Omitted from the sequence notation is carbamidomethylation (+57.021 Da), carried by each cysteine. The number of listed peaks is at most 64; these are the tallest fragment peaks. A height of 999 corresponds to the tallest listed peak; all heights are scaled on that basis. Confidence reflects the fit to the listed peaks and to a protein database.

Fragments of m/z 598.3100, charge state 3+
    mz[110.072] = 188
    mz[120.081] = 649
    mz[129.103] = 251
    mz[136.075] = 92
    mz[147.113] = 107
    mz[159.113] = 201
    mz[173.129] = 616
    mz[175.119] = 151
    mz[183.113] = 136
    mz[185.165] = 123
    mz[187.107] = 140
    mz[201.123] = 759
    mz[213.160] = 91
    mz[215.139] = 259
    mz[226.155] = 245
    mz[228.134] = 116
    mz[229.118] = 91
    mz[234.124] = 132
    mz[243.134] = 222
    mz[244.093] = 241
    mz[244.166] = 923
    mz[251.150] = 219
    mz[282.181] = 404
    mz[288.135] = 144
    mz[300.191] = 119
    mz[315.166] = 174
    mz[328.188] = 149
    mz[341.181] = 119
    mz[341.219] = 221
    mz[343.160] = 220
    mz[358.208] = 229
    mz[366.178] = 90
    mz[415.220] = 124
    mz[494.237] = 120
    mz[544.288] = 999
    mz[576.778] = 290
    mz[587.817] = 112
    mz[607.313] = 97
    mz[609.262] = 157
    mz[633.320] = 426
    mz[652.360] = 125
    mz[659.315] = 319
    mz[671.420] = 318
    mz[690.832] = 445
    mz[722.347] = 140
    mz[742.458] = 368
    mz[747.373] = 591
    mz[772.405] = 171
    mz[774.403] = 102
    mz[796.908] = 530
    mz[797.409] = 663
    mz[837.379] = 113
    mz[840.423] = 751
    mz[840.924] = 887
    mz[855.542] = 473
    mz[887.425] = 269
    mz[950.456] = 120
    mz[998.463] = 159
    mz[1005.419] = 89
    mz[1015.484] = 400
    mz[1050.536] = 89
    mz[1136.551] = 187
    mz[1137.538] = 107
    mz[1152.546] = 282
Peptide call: ISVLDIHQDLDWNPK
Confidence: confident
Competing matches: nothing close
Modifications: none | Calculated monoisotopic mass: 1791.9155 Da | Error: -4.1 ppm | Intensity explained: 72% | Precursor neutral mass: 1791.908 Da | Order not shown by the fragments: none
Ions assigned: Imm-H (110.072), y1-18 (129.103), y1 (147.113), SV-28 internal (159.113), a2 (173.129), b2-18 (183.113), VL-28 internal (185.165), SV internal (187.107), b2 (201.123), VL internal (213.160), y2-18 (226.155), LD internal (229.118), QD internal (244.093), y2 (244.166), IH internal (251.150), b3-18 (282.181), b3 (300.191), VLD internal (328.188), y3-17 (341.181), y3 (358.208), DIH internal (366.178), SVLD internal (415.220), DIHQ internal (494.237), y4 (544.288), y9^2 (576.778), y10^2 (633.320), y5 (659.315), y11^2 (690.832), y12^2 (747.373), y6 (772.405), y13^2 (796.908), y13^2 isotope (797.409), y14^2 (840.423), y14^2 isotope (840.924), y7 (887.425), y8-17 (998.463), y8 (1015.484), y9 (1152.546)

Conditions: organism=Homo sapiens. The peptide ions were fragmented by HCD.